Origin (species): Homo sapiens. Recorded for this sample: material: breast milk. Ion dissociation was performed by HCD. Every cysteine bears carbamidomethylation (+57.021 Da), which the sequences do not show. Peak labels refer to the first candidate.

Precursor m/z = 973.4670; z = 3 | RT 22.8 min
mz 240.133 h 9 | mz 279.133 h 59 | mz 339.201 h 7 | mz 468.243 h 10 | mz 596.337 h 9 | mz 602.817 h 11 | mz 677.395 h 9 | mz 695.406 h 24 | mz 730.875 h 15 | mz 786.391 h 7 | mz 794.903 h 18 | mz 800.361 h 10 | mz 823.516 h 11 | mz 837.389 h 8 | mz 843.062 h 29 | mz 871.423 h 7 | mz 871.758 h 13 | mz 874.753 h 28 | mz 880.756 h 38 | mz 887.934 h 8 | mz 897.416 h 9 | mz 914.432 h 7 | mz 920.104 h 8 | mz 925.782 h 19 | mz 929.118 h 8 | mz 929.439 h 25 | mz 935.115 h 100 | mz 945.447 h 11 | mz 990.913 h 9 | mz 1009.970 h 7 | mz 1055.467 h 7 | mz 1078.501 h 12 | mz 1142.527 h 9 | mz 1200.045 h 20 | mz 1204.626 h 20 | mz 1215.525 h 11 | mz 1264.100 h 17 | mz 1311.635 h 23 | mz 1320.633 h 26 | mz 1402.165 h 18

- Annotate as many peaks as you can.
  b2 240.133; y2 279.133; b3 339.201; b4 468.243; b5 596.337; b10 2+ 602.817; b6-H2O 677.395; b6 695.406; b12 2+ 730.875; b13-NH3 2+ 786.391; b13 2+ 794.903; b15 2+ 887.934; b16 2+ 945.447; b17 2+ 1009.970; b18 2+ 1078.501; b19 2+ 1142.527; b20 2+ 1200.045; b10 1204.626; b22-H2O 2+ 1311.635; b22 2+ 1320.633; b23 2+ 1402.165

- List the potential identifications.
    [Gln->pyro-Glu]-QKVEKVKHEDQQQGEDEHQDKIYP [very high]

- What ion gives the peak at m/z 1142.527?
  Identity of m/z 1142.527: b19 2+ - the first 19 residues (QKVEKVKHEDQQQGEDEHQ), charge 2+.

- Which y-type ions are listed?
  y2.